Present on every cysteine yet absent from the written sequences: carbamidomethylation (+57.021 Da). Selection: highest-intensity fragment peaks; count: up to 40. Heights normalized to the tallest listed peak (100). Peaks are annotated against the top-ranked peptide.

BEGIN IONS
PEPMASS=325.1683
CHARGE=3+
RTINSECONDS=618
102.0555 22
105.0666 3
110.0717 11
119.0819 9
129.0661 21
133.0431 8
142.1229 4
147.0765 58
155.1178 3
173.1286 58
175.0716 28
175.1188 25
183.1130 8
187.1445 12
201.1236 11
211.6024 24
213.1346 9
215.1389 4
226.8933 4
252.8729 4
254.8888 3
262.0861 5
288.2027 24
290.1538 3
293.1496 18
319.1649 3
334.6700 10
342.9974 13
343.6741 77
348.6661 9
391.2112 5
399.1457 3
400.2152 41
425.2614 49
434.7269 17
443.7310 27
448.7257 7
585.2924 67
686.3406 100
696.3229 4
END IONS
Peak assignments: imm. H 110.0717, imm. C(cam) 133.0431, a(2) 147.0765, int. SL-CO 173.1286, b(2) 175.0716, y(1) 175.1188, int. SL-H2O 183.1130, int. LT-CO 187.1445, int. SL 201.1236, y(3)²⁺ 213.1346, int. LT 215.1389, int. TC 262.0861, y(2) 288.2027, y(4)²⁺ 293.1496, precursor-H2O³⁺ 319.1649, y(5)-H2O²⁺ 334.6700, y(5)²⁺ 343.6741, y(6)-H2O²⁺ 391.2112, int. TCH 399.1457, y(6)²⁺ 400.2152, y(3) 425.2614, y(7)-H2O²⁺ 434.7269, y(7)²⁺ 443.7310, y(4) 585.2924, y(5) 686.3406
What it could be:
1) SSLTCHLR [almost certain]
Mods: only the fixed ones
Elemental formula: C39H68N14O13S
Calculated monoisotopic mass: 972.4811 Da
Mass error: +2.0 ppm
Source protein: Zinc finger protein 845 (ZNF845, Q96IR2)
Protein positions: 732-739
Order not shown by the fragments: none

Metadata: Species sampled: Homo sapiens. Sample conditions: strain: U2OS; material: cells; method: Q Exactive HF; fraction: F5. Peptides were generated by digestion with trypsin. Spectra were acquired by HCD fragmentation.